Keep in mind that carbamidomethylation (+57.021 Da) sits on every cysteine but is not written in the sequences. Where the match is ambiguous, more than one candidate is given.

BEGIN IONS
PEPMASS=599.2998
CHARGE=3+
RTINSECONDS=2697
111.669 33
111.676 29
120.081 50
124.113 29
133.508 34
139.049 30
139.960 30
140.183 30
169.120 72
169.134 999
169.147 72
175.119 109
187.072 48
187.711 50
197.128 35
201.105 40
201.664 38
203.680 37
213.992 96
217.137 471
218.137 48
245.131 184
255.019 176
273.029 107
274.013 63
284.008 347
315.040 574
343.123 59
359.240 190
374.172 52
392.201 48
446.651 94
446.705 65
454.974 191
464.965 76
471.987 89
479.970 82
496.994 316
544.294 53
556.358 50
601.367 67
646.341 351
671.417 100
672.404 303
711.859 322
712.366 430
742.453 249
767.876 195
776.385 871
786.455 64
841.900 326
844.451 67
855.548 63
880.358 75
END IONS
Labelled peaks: 120.08: imm(F), 175.12: y1+, 187.07: int. DA, 217.14: a2+, 245.13: b2+, 359.24: y3+, 374.17: b3+, 544.29: y10++, 601.37: y5+, 646.34: y12++, 672.40: y6+, 711.86: y13++, 712.37: y13++ iso1, 767.88: y14-NH3++, 776.39: y14++, 841.90: y15++, 844.45: y8+
First choice: LMEMGFSRGDALEALR
Estimated probability: 99%
PTMs: none
Elemental formula: C76H126N22O24S2
Calculated mass: 1794.8757 Da
Matched intensity: 47%
Bonds covered: 10 of 15
Protein's organism: Homo sapiens
Observed mass: 1794.878 Da

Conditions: The material is from Homo sapiens. The proteins underwent trypsin digestion. Precursors were fragmented using HCD.